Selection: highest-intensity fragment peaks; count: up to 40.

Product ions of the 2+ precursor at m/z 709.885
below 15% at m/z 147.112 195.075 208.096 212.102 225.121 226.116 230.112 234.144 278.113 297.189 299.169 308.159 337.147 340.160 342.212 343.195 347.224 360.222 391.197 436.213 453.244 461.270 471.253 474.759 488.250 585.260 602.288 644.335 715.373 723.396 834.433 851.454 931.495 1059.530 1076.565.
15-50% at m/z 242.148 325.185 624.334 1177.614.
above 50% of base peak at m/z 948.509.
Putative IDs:
#1 LQTQPQVYNISK 99%
Mods: none | Elemental formula: C63H103N17O20 | Explained intensity: 90% | Cleavages seen: 10 of 11 | Neutral mass: 1417.755 Da
Peak identities:
| m/z | ion |
|---|---|
| 147.112 | y1+ |
| 212.102 | int(QT-H2O) |
| 225.121 | b2-NH3+ |
| 226.116 | int(QP) |
| 230.112 | int(QT) |
| 234.144 | y2+ |
| 242.148 | b2+ |
| 278.113 | int(YN) |
| 325.185 | b3-H2O+ |
| 343.195 | b3+ |
| 347.224 | y3+ |
| 391.197 | int(QVY) |
| 453.244 | b4-H2O+ |
| 461.270 | y4+ |
| 471.253 | b4+ |
| 474.759 | y8++ |
| 488.250 | int(PQVY) |
| 602.288 | int(PQVYN) |
| 624.334 | y5+ |
| 644.335 | y11-H2O++ |
| 715.373 | int(PQVYNI) |
| 723.396 | y6+ |
| 834.433 | y7-NH3+ |
| 851.454 | y7+ |
| 948.509 | y8+ |
| 1059.530 | y9-NH3+ |
| 1076.565 | y9+ |
| 1177.614 | y10+ |

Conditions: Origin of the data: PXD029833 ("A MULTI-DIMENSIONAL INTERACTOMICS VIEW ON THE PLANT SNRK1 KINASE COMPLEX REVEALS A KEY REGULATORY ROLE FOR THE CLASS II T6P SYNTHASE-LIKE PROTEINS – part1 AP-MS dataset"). Organism: Arabidopsis thaliana. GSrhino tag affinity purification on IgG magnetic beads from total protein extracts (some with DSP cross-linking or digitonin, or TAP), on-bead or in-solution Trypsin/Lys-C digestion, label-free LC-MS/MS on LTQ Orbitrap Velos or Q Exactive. The peptides come from proteins digested with trypsin.